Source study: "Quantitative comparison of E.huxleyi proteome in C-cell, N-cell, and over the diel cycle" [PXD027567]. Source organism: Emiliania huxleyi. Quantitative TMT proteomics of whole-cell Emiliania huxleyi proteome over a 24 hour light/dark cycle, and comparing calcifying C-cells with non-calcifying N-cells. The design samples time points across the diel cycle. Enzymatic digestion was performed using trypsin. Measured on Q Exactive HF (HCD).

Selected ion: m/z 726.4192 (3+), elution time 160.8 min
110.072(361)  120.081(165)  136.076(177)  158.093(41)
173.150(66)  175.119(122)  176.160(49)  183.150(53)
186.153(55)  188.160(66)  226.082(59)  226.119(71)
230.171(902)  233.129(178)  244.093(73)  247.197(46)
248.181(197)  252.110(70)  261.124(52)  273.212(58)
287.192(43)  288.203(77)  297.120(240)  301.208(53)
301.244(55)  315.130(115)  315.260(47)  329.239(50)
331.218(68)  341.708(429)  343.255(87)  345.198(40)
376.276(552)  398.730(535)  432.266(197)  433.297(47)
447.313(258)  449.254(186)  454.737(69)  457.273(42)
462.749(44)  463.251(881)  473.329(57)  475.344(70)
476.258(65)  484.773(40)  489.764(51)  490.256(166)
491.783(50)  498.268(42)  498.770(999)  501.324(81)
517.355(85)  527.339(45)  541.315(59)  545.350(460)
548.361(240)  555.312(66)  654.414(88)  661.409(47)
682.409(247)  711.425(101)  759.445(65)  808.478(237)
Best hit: (+229.16)-TTLHNEAIFLPYTAK(+229.16) (99%)
Monoisotopic mass: 2176.2298 Da
Error: +2.7 ppm
Share of listed intensity explained: 79%
Bonds covered: 13 of 14
Measured neutral mass: 2176.236 Da
Cleavage: one end was not made by the enzyme
Order not shown by the fragments: F9-L10
Annotation:
- 376.276: y1
- 447.313: y2
- 548.361: y3
- 711.425: y4
- 808.478: y5
- 331.218: b1
- 432.266: b2
- 545.350: b3
- 682.409: b4
- 341.708: b4++
- 398.730: b5++
- 463.251: b6++
- 498.770: b7++
- 555.312: b8++
- 527.339: b3-H2O
- 454.737: b6-NH3++
- 489.764: b7-H2O++
- 490.256: b7-NH3++
- 517.355: a3
- 654.414: a4
- 226.082: NE-H2O internal
- 233.129: PY-CO internal
- 244.093: NE internal
- 252.110: HN internal
- 261.124: PY internal
- 297.120: NEA-H2O internal
- 315.130: NEA internal
- 110.072: immonium H
- 120.081: immonium F
- 136.076: immonium Y
- 230.171: cleaved tag